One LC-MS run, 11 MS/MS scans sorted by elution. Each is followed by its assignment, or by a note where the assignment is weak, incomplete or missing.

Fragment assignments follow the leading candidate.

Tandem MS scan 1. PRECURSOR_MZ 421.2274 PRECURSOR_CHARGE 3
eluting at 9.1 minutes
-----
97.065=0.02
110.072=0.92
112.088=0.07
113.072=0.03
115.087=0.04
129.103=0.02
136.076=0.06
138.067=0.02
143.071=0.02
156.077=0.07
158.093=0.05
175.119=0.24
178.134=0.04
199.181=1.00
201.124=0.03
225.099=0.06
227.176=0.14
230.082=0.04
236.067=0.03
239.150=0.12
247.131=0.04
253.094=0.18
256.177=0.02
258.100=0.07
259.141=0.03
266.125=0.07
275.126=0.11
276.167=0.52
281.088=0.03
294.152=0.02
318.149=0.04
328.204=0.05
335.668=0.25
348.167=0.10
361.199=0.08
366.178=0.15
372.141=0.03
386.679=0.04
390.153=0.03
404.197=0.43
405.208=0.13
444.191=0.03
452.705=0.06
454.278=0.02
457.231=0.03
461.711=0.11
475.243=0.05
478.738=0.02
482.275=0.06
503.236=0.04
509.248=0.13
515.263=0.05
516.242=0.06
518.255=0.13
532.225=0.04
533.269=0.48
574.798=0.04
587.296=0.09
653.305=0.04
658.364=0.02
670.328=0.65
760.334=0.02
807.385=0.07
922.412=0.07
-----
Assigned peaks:
* 110.072 = H immonium
* 112.088 = R-NH3 immonium
* 158.093 = y1-NH3
* 175.119 = y1
* 199.181 = a2
* 225.099 = internal DH-CO
* 227.176 = b2
* 247.131 = internal HH-CO
* 253.094 = internal DH
* 259.141 = y2-NH3
* 266.125 = internal HQ
* 275.126 = internal HH
* 276.167 = y2
* 335.668 = y5^2
* 366.178 = internal LDH
* 390.153 = internal DHH
* 404.197 = y6^2
* 405.208 = y3
* 452.705 = y7-H2O^2
* 461.711 = y7^2
* 503.236 = internal LDHH
* 509.248 = y8-H2O^2
* 515.263 = y4-H2O
* 516.242 = y4-NH3
* 518.255 = y8^2
* 532.225 = internal HHQE
* 533.269 = y4
* 574.798 = y9^2
* 653.305 = y5-NH3
* 670.328 = y5
* 807.385 = y6
* 922.412 = y7
Rank 1: LILDHHQETR
Posterior probability: 99%
Also possible: n/a
Calculated mass: 1260.6575 Da | Intensity explained: 82% | Bond coverage: 9 of 9 | Organism: Nitrospira moscoviensis

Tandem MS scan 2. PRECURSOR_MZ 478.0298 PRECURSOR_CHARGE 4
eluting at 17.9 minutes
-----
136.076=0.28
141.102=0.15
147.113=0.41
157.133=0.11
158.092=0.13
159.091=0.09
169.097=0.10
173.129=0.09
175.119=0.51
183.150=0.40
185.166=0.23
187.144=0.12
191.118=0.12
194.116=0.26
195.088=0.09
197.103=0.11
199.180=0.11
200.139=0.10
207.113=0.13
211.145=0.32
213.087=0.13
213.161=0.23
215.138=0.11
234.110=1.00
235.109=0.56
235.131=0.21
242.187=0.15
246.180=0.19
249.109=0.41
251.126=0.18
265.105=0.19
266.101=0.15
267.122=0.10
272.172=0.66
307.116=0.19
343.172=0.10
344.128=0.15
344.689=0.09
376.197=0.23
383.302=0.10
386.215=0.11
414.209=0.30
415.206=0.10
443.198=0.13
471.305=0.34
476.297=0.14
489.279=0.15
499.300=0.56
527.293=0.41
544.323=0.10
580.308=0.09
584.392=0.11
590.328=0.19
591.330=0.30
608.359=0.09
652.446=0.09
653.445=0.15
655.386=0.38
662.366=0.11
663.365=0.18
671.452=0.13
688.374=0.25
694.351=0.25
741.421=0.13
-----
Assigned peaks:
* 147.113 = y1
* 173.129 = y3^2
* 197.103 = b2-NH3
* 246.180 = y2
* 343.172 = b3
* 344.128 = internal PDM
* 344.689 = y6^2
* 386.215 = a4
* 414.209 = b4
* 443.198 = internal PDMV
* 476.297 = y4
* 499.300 = y13^3
* 527.293 = b5
* 655.386 = b6
* 688.374 = y6
Rank 1: GREAIKPLLKDPDMVVK
Posterior probability: 99%
Also possible: n/a
Calculated mass: 1908.0867 Da | Intensity explained: 25% | Bond coverage: 9 of 16 | Organism: Nitrospira moscoviensis

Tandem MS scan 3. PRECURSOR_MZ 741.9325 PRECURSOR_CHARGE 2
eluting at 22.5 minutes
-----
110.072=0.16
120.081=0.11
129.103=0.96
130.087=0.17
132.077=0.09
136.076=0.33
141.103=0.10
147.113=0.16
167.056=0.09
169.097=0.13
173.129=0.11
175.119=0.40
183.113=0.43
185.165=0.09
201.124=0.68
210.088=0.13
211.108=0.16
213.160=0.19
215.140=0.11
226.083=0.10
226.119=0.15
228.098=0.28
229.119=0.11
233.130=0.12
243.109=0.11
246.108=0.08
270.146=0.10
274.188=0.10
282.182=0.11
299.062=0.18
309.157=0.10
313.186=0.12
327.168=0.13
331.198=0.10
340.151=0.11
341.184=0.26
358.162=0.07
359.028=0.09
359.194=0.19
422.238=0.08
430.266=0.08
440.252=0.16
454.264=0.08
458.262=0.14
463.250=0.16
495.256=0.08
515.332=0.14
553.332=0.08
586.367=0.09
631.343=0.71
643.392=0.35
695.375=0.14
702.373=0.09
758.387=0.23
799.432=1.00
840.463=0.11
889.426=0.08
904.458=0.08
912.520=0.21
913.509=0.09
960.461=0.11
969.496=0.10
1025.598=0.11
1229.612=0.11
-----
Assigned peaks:
* 129.103 = y1-H2O
* 130.087 = y1-NH3
* 147.113 = y1
* 201.124 = y2-NH3
* 226.119 = internal PAG
* 228.098 = b3-H2O
* 246.108 = b3
* 282.182 = internal LPA
* 327.168 = internal PAGT
* 331.198 = a4
* 341.184 = b4-H2O
* 359.194 = b4
* 430.266 = a5
* 440.252 = b5-H2O
* 458.262 = b5
* 463.250 = y5
* 495.256 = internal PAPAGT
* 553.332 = b6-H2O
* 631.343 = y7
* 702.373 = y8
* 799.432 = y9
* 912.520 = y10
* 1025.598 = y11
Rank 1: ASSIVILPAPAGTSAK
Posterior probability: 99%
Also possible: n/a
Calculated mass: 1481.8453 Da | Intensity explained: 51% | Bond coverage: 9 of 15 | Organism: Nitrospira moscoviensis

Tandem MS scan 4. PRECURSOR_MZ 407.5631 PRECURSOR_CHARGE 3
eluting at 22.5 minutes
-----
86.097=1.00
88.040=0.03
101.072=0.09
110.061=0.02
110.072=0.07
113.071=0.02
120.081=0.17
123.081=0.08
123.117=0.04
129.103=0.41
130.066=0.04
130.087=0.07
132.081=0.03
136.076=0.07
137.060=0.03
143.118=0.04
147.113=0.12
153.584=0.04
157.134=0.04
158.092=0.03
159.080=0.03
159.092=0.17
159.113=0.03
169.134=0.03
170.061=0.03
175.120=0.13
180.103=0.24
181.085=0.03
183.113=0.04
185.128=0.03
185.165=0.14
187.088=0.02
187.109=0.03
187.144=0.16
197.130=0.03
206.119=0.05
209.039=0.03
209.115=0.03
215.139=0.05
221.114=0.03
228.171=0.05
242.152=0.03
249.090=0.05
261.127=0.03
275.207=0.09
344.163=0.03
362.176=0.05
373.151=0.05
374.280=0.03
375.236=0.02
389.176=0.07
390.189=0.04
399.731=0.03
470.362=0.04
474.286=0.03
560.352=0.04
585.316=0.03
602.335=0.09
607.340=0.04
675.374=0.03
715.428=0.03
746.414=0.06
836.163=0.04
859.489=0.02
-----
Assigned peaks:
* 86.097 = L/I immonium
* 88.040 = D immonium
* 129.103 = y1-H2O
* 130.087 = y1-NH3
* 147.113 = y1
* 159.092 = W immonium
* 197.130 = b2-CH4SO
* 261.127 = b2
* 275.207 = y2
* 344.163 = b3-H2O
* 362.176 = b3
* 373.151 = internal ADW
* 374.280 = y3
* 560.352 = y4
* 675.374 = y5
* 746.414 = y6
* 859.489 = y7
Rank 1: IM[Oxidation]TLADWVKK
Posterior probability: 99%
Also possible: n/a
Calculated mass: 1219.6635 Da | Intensity explained: 48% | Bond coverage: 8 of 9 | Organism: Nitrospira moscoviensis

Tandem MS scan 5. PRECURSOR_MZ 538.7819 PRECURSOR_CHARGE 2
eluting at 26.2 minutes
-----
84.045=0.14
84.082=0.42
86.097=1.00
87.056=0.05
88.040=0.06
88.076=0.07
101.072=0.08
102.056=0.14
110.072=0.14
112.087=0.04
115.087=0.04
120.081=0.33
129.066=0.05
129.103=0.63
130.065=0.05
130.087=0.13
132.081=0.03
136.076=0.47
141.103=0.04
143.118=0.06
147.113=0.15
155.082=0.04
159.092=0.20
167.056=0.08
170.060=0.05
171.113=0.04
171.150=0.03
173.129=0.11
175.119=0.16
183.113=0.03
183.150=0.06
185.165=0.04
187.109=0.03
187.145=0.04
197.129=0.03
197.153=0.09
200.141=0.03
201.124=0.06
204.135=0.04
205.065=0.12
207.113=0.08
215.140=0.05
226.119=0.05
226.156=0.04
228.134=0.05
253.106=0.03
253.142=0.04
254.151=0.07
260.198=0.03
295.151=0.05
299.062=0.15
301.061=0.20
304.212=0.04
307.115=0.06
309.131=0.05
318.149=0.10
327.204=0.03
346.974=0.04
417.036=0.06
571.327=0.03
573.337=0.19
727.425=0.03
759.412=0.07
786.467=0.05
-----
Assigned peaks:
* 86.097 = L/I immonium
* 112.087 = R-NH3 immonium
* 159.092 = W immonium
* 175.119 = y1
* 205.065 = b2
* 254.151 = b3-CH4SO
* 318.149 = b3
* 573.337 = y5
* 759.412 = y6
Rank 1: M[Oxidation]GLWPSLTR
Posterior probability: 95%
Also possible: n/a
Calculated mass: 1075.5485 Da | Intensity explained: 28% | Bond coverage: 4 of 8 | Organism: Nitrospira moscoviensis

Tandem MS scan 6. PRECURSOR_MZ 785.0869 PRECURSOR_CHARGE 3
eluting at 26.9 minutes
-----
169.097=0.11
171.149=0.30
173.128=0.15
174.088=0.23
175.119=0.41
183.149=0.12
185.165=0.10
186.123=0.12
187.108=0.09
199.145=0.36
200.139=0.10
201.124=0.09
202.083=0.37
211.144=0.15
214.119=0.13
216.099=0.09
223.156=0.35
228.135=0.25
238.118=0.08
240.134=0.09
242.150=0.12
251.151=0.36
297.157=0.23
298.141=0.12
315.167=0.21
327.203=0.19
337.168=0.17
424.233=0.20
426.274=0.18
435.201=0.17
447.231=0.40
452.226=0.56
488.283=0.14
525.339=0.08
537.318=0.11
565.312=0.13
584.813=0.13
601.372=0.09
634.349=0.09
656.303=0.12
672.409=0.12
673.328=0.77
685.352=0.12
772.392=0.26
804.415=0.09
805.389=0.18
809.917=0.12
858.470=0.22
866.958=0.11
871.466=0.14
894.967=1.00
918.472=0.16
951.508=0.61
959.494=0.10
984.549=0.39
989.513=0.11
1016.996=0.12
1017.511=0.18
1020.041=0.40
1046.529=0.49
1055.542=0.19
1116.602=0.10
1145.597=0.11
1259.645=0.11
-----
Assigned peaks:
* 171.149 = internal VV-CO
* 173.128 = internal SI-CO
* 174.088 = a2
* 175.119 = y1
* 199.145 = internal VV
* 201.124 = internal SI
* 202.083 = b2
* 223.156 = internal IH-CO
* 242.150 = internal GIA
* 251.151 = internal IH
* 297.157 = b3-H2O
* 298.141 = b3-NH3
* 315.167 = b3
* 337.168 = y7^2
* 424.233 = a4
* 435.201 = b4-NH3
* 447.231 = y5
* 452.226 = b4
* 537.318 = a5
* 565.312 = b5
* 656.303 = y7-NH3
* 673.328 = y7
* 685.352 = b12^2
* 772.392 = y8
* 809.917 = y15^2
* 871.466 = y9
* 894.967 = y17^2
* 918.472 = b9-NH3
* 951.508 = y18^2
* 984.549 = y10
* 1020.041 = y19^2
Rank 1: NSIHIGIAERYDLVVPEAGGSR
Posterior probability: 90%
Also possible: n/a
Calculated mass: 2352.2186 Da | Intensity explained: 67% | Bond coverage: 11 of 21 | Organism: Nitrospira moscoviensis

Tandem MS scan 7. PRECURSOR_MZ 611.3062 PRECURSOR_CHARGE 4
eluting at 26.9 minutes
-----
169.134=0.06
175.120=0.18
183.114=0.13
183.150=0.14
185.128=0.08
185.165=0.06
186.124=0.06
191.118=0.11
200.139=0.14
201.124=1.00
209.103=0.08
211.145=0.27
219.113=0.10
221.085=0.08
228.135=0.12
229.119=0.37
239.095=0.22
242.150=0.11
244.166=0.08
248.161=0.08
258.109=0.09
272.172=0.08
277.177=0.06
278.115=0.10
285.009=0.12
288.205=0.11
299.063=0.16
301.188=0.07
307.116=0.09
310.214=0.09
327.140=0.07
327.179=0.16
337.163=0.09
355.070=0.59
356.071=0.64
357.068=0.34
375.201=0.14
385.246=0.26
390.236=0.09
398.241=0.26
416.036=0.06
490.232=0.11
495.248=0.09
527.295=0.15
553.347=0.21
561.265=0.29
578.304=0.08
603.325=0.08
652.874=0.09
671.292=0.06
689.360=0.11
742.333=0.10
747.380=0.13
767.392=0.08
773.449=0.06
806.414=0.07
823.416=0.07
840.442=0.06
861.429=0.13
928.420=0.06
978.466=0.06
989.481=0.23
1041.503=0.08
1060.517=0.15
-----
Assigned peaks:
* 201.124 = a2
* 229.119 = b2
* 242.150 = internal LAG
* 248.161 = y2
* 301.188 = y3-H2O
* 337.163 = internal QAH
* 390.236 = y4
* 495.248 = y10^2
* 527.295 = y5
* 578.304 = y12-H2O^2
* 747.380 = y7
* 806.414 = b7
* 861.429 = y8
* 978.466 = y18-NH3^2
* 989.481 = y10
* 1060.517 = y11
Rank 1: DLIQAHQWYNLAGANGYHAATK
Posterior probability: 90%
Also possible: n/a
Calculated mass: 2441.1876 Da | Intensity explained: 30% | Bond coverage: 9 of 21 | Organism: Nitrospira moscoviensis

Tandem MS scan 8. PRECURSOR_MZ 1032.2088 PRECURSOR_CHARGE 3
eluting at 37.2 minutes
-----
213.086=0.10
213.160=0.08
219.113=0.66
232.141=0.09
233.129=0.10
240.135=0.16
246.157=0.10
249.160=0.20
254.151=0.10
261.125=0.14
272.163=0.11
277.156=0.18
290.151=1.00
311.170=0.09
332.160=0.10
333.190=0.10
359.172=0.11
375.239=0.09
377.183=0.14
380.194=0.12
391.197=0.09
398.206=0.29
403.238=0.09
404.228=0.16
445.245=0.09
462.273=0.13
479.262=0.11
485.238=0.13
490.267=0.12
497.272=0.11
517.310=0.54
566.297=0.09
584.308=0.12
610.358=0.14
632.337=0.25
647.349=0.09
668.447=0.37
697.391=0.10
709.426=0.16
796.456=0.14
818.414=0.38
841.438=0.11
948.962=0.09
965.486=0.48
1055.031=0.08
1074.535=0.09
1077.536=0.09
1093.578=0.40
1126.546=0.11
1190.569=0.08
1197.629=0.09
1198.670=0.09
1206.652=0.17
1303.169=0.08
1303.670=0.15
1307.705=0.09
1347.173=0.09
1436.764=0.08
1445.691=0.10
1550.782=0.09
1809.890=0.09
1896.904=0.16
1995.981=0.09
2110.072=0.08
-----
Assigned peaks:
* 213.086 = internal PD
* 213.160 = internal VL
* 219.113 = b2
* 232.141 = y2
* 254.151 = internal AIS-H2O
* 272.163 = internal AIS
* 290.151 = b3
* 333.190 = y3
* 375.239 = a4
* 398.206 = internal PDGK
* 403.238 = b4
* 404.228 = y4
* 462.273 = a5
* 490.267 = b5
* 497.272 = internal PDGKV
* 517.310 = y5
* 610.358 = internal PDGKVL
* 632.337 = y6
* 818.414 = y7
* 948.962 = y17^2
* 965.486 = y8
* 1055.031 = y19^2
* 1093.578 = y9
* 1198.670 = b12
* 1206.652 = y10
* 1303.169 = y24^2
* 1303.670 = y24^2+i
* 1307.705 = y11
* 1550.782 = y13
* 1809.890 = y16
* 1896.904 = y17
* 1995.981 = y18
Rank 1: AFAISPDGKVLVSGSDDQTIKFWDLATGR
Posterior probability: 90%
Also possible: n/a
Calculated mass: 3093.5771 Da | Intensity explained: 63% | Bond coverage: 19 of 28 | Organism: Nitrospira moscoviensis

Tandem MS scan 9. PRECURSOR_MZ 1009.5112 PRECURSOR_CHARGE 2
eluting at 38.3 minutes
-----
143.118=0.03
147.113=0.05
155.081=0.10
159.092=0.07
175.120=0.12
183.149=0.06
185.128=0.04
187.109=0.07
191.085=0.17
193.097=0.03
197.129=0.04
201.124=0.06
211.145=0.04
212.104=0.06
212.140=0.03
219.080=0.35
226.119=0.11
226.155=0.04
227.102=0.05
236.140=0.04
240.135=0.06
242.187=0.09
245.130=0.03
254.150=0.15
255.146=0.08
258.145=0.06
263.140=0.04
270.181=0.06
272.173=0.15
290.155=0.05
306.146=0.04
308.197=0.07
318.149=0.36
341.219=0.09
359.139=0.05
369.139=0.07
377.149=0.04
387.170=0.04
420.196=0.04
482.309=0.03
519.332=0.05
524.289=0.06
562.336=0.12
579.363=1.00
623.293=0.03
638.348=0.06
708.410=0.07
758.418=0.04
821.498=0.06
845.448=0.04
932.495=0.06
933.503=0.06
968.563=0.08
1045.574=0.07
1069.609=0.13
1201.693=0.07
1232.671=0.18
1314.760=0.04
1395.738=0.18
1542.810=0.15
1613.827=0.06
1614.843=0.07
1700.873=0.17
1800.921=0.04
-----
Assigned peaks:
* 155.081 = b2-CH4SO
* 175.120 = y1
* 183.149 = internal PI-CO
* 187.109 = internal VS
* 191.085 = a2
* 211.145 = internal PI
* 219.080 = b2
* 227.102 = internal EP
* 240.135 = internal AVS-H2O
* 254.150 = b3-CH4SO
* 255.146 = y2-NH3
* 258.145 = internal AVS
* 272.173 = y2
* 290.155 = a3
* 306.146 = internal SAF
* 308.197 = internal PPI
* 318.149 = b3
* 387.170 = b4-H2O
* 482.309 = y4
* 562.336 = y5-NH3
* 579.363 = y5
* 623.293 = b6
* 708.410 = y6
* 821.498 = y7
* 968.563 = y8
* 1069.609 = y9
* 1232.671 = y10
* 1395.738 = y11
* 1542.810 = y12
* 1613.827 = y13
* 1614.843 = y13+i
* 1700.873 = y14
Rank 1: M[Oxidation]AVSAFYYTFLEPPIPR
Posterior probability: 99%
Also possible: n/a
Calculated mass: 2017.0019 Da | Intensity explained: 72% | Bond coverage: 14 of 16 | Organism: Nitrospira moscoviensis

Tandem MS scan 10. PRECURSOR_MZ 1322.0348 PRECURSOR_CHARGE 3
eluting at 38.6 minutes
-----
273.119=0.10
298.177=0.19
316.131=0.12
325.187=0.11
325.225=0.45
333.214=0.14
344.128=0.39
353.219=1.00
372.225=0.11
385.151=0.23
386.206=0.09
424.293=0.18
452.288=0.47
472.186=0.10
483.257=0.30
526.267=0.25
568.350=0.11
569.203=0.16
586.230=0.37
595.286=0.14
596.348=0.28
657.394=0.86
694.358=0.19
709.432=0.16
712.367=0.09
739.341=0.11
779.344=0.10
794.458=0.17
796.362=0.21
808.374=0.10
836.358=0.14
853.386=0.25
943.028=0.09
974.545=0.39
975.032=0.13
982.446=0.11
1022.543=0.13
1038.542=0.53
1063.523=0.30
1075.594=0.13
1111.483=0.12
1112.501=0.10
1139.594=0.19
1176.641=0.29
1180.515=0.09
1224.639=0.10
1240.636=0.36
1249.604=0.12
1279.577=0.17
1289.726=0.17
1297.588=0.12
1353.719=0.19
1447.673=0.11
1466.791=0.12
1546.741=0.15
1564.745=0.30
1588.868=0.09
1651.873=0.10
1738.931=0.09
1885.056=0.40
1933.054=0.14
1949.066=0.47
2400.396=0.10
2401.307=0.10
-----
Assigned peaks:
* 273.119 = internal SGQ
* 298.177 = internal PLS
* 325.187 = internal NPI
* 333.214 = y3
* 344.128 = internal PMD
* 353.219 = internal VPGV
* 386.206 = internal LSGQ
* 452.288 = internal PGVVV
* 472.186 = internal PMDGA
* 483.257 = internal PLSGQ
* 526.267 = internal PIWE
* 586.230 = internal PMDGAN
* 657.394 = y6
* 712.367 = internal PIWESV
* 739.341 = b8
* 794.458 = y7
* 836.358 = b9-NH3
* 853.386 = b9
* 943.028 = y18-CH4SO^2
* 974.545 = y9-CH4SO
* 975.032 = y18^2
* 1038.542 = y9
* 1063.523 = b11
* 1075.594 = y10-CH4SO
* 1139.594 = y10
* 1176.641 = y11-CH4SO
* 1240.636 = y11
* 1249.604 = b12
* 1289.726 = y12-CH4SO
* 1353.719 = y12
* 1447.673 = b14-H2O
* 1466.791 = y13
* 1546.741 = b15-H2O
* 1564.745 = b15
* 1651.873 = y15
* 1738.931 = y16
* 1885.056 = y18-CH4SO
* 1949.066 = y18
Rank 1: GPIPMDGANPIWESVPGVVVPLSGQLITTPM[Oxidation]HPNISVK
Posterior probability: 90%
Also possible: n/a
Calculated mass: 3963.0638 Da | Intensity explained: 71% | Bond coverage: 16 of 37 | Organism: Nitrospira moscoviensis

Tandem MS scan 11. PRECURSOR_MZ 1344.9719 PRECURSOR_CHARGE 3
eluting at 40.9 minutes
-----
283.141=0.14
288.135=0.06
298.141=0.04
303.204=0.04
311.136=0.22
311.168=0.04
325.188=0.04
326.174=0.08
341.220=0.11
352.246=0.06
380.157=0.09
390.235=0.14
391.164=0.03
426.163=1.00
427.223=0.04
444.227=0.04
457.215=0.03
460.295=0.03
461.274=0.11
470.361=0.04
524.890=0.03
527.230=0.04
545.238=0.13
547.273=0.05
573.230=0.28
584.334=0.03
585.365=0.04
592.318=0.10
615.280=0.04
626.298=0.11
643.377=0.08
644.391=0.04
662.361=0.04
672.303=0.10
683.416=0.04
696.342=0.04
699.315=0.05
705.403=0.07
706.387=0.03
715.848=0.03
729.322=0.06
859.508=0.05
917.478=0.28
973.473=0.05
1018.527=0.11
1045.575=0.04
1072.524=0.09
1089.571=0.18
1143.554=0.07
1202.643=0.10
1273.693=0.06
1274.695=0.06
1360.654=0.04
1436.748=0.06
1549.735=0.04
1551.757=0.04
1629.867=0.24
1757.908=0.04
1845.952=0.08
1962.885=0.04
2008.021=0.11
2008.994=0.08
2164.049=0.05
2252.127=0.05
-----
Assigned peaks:
* 283.141 = a4
* 303.204 = y3
* 311.136 = b4
* 326.174 = internal PDL
* 390.235 = y4
* 391.164 = internal GADF
* 426.163 = b5
* 427.223 = internal TPDL
* 457.215 = internal PDLM
* 461.274 = y5
* 545.238 = a6
* 573.230 = b6
* 592.318 = y6
* 615.280 = internal PDLMAS
* 672.303 = b7
* 705.403 = y7
* 729.322 = b8
* 917.478 = y9
* 1018.527 = y10
* 1072.524 = y11-NH3
* 1089.571 = y11
* 1202.643 = y12
* 1273.693 = y13
* 1274.695 = y13+i
* 1436.748 = y14
* 1551.757 = y15
Rank 1: [Gln->pyro-Glu]-QAGADFVGADDLM[Oxidation]EKIKGGWMDFDYAIATPDLMASVGK
Posterior probability: 50%
Also possible: [Gln->pyro-Glu]-QAGADFVGADDLMEKIKGGWM[Oxidation]DFDYAIATPDLMASVGK, 35%
Too few site-determining ions to place the modification firmly.
Organism: Nitrospira moscoviensis

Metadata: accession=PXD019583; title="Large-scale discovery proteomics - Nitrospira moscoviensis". Biological source: Nitrospira moscoviensis. Experimental condition: strain: M-1; genome: NZ_CP011801.1; material: cells; medium: NOB mineral salts medium with nitrite; setting: membrane bioreactor, steady state; extract: membrane protein fraction (DDM solubilised). The sample was digested using trypsin. Spectra were acquired on Q Exactive.